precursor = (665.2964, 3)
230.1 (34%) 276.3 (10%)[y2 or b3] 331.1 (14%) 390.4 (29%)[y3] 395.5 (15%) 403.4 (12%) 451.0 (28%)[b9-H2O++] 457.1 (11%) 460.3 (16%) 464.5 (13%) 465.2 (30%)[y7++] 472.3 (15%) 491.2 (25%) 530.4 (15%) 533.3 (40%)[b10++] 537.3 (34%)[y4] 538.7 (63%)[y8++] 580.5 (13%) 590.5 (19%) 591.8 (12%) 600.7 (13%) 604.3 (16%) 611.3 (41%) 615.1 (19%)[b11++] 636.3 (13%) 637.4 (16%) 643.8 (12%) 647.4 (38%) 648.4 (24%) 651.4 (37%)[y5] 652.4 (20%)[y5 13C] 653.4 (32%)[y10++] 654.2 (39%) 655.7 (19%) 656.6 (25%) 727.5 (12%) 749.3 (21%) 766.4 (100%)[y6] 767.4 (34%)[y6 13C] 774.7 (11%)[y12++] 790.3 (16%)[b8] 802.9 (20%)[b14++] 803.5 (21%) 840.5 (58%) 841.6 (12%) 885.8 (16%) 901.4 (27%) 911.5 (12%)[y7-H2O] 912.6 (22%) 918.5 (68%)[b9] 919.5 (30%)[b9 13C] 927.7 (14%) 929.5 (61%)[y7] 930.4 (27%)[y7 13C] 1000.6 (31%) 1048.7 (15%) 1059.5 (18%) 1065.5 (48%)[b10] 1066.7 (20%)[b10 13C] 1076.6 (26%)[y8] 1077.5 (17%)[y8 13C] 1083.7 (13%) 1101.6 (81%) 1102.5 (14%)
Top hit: FGAGNQNTQFYDNFNTR (confident, 99%)
Modifications: none; Molecular formula: C87H120N26O29; Calculated mass: 1992.8715 Da; Share of listed intensity explained: 50%; Cleavages seen: 9 of 16; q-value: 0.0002; From protein: DUF1302 domain-containing protein (MXAN_2659, Q1D8Z5); Residues: 54-70; Neutral mass: 1992.867 Da

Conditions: The sample was prepared from Myxococcus xanthus DK 1622. Enzymatic digestion was performed using trypsin. Spectra from LTQ Orbitrap Velos, fragmentation method CID. Low-resolution MS/MS; allow 0.5 m/z on fragment masses.